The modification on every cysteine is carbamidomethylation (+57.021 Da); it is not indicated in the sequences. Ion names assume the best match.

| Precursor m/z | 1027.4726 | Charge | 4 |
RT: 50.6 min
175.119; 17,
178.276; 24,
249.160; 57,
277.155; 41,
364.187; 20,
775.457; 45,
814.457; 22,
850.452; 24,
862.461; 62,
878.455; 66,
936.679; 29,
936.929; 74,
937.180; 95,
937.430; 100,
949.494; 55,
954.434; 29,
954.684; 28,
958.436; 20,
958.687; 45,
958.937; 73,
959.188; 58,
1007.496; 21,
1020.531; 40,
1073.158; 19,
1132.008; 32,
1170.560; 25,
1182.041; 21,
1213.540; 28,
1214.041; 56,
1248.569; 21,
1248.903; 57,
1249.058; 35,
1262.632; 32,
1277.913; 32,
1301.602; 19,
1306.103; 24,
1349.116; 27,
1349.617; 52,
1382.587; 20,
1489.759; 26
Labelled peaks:
y1 +R 175.119
y8 878.455
y9 +E 1007.496
y10 +Y 1170.560
y11 +M 1301.602
y19 2+ 1132.008
y20 2+ +Y 1213.540
y21 2+ +A 1249.058
y23 2+ +SI 1349.116
y32 3+ 1248.569
y32 4+ 936.679
y33 4+ +S 958.436
b2 +LY 277.155
b3 +S 364.187
y8-CH4SO 814.457
a2 249.160
y32 4+ iso1 936.929
y32 4+ iso2 937.180
y32 4+ iso3 937.430
y33 4+ iso1 958.687
y33 4+ iso2 958.937
y33 4+ iso3 959.188
y20 2+ iso1 1214.041
y32 3+ iso1 1248.903
y23 2+ iso1 1349.617
Top hit: LYSPSSQQYQDISIAYGEHLMQEHMYEPAGLM[+15.9949]FAR (prob. 0.90)
Modifications: oxidation on M32 | Formula: C182H268N46O57S3 | Error: -0.9 ppm | Matched intensity: 69% | Neutral mass: 4105.861 Da | Order taken from the database: L1-Y2, P4-I12, S13-I14, G17-H24, P28-A34

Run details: Protease for the digest: trypsin. For these measurements the instrument was Orbitrap Fusion Lumos.